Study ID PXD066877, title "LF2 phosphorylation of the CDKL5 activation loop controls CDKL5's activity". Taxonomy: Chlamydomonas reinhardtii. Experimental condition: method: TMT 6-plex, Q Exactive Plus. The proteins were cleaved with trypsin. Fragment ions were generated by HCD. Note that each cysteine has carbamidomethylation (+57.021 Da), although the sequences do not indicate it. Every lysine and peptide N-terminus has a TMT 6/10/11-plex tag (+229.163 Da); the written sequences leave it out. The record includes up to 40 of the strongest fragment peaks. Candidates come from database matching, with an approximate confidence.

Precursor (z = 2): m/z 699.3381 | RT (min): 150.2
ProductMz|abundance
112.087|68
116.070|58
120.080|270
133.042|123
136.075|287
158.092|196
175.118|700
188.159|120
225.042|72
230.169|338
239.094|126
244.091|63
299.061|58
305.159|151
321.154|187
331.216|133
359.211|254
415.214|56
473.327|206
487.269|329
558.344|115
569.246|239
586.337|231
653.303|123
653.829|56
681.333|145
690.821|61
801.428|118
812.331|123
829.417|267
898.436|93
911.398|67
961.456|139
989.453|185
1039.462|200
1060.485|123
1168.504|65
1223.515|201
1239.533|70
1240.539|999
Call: EQVNECAYR (confidence 99%)
Mods: only the fixed ones
Formula: C55[13C]4H93N16[15N]O20S
Mass error: +0.6 ppm
Matched intensity: 61%
Source protein: SAM-dependent MTase RsmB/NOP-type domain-containing protein (CHLRE_03g179860v5, A0A2K3DXQ0)
Location: 730-738
Order taken from the database: N4-E5
Fragment annotation: 112.087: imm. R-17, 133.042: imm. C(cam), 136.075: imm. Y, 158.092: y1-17, 175.118: y1, 230.169: whole tag, 244.091: internal-NE, 321.154: y2-17, 331.216: a1, 359.211: b1, 487.269: b2, 558.344: a3, 569.246: y4, 586.337: b3, 690.821: p-17^2+, 801.428: a5, 812.331: y6, 829.417: b5, 911.398: y7, 961.456: a6, 989.453: b6, 1039.462: y8, 1060.485: b7